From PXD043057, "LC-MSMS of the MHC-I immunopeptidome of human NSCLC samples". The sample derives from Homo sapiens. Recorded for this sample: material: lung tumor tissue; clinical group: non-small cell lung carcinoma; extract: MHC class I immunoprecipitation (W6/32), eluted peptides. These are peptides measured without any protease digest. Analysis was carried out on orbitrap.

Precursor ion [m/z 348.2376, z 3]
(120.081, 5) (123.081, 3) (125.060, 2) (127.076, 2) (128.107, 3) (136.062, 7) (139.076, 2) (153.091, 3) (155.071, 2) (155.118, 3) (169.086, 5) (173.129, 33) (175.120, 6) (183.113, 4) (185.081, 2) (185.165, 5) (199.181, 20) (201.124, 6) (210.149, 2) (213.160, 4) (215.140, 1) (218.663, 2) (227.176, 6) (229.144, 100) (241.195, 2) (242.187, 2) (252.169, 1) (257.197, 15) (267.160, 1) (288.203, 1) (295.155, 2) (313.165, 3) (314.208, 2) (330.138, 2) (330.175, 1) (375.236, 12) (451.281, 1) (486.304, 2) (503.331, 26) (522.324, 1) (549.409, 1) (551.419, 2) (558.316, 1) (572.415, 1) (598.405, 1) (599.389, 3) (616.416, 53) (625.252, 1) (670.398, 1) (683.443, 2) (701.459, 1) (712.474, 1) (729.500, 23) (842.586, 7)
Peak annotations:
- 616.416: y5
- 173.129: a2
- 503.331: y4
- 729.500: y6
- 199.181: int LI-CO
- 375.236: y3
- 842.586: y7
- 227.176: int LI
- 201.124: b2
- 175.120: y1
- 185.165: int VL-CO
- 183.113: b2-H2O
- 213.160: int VL
- 599.389: y5-NH3
- 486.304: y4-NH3
- 242.187: int IK
- 314.208: b3
- 252.169: y4^2
- 712.474: y6-NH3
- 288.203: y2
- 598.405: y5-H2O
Candidates:
- TVLIIKSLR (0.99)
Calculated monoisotopic mass: 1041.6910 Da | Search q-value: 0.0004 | Precursor neutral mass: 1041.691 Da